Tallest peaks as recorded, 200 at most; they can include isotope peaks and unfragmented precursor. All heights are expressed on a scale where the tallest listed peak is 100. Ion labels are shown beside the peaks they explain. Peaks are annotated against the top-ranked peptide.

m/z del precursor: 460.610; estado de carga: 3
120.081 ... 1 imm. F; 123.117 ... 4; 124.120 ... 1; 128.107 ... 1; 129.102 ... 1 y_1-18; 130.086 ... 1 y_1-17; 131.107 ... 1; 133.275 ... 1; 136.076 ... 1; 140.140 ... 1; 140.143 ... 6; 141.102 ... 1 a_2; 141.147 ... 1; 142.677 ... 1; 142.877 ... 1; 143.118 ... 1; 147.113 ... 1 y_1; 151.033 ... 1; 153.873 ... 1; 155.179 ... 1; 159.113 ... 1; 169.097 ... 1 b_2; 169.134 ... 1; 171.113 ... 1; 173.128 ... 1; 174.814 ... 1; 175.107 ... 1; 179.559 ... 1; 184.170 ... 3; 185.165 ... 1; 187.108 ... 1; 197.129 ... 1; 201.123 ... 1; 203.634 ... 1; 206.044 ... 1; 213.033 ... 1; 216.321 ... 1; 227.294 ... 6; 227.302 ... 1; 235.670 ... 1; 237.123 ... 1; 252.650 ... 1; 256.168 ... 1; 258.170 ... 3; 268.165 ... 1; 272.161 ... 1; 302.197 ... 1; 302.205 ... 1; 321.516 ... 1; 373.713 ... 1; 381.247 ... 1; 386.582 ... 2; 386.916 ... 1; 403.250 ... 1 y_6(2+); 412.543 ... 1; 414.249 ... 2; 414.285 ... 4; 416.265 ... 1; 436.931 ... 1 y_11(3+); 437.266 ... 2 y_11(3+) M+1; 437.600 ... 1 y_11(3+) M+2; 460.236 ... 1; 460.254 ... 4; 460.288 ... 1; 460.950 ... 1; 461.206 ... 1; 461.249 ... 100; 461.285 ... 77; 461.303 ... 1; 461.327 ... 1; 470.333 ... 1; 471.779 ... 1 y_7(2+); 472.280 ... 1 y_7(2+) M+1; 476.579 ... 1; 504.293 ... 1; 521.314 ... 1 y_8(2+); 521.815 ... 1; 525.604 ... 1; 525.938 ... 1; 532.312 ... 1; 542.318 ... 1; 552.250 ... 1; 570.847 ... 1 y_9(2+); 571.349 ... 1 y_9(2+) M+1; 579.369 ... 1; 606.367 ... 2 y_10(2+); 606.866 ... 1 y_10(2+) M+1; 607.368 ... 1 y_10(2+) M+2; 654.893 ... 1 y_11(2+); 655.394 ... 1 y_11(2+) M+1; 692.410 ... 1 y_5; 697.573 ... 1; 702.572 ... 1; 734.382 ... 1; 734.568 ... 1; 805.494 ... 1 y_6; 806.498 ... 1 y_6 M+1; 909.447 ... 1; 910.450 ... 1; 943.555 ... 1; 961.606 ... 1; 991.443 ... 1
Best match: APAVVHIELFRK
Match probability: 90%
Competing matches: none
Modified residues: none
Molecular formula: C65H106N18O15
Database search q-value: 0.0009
Protein: Serine protease HTRA1 (HTRA1, Q92743)
Taxon: Homo sapiens
Neutral mass: 1378.808 Da
Cleavage: one end was not made by the enzyme
Order taken from the database: E8-R11

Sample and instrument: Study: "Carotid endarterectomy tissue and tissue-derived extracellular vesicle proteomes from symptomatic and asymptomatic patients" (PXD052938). The biological source of the sample is Homo sapiens. Tissue was pulverised and extracted in RIPA buffer. EVs were isolated by collagenase digestion, size exclusion chromatography and density gradient ultracentrifugation. Digestion used the PreOmics iST kit (Lys-C/trypsin). Label-free LC-MS/MS was run on an Orbitrap Exploris 480. The enzyme used for digestion was trypsin. Instrument used: Orbitrap Exploris 480. Fragmentation used: HCD.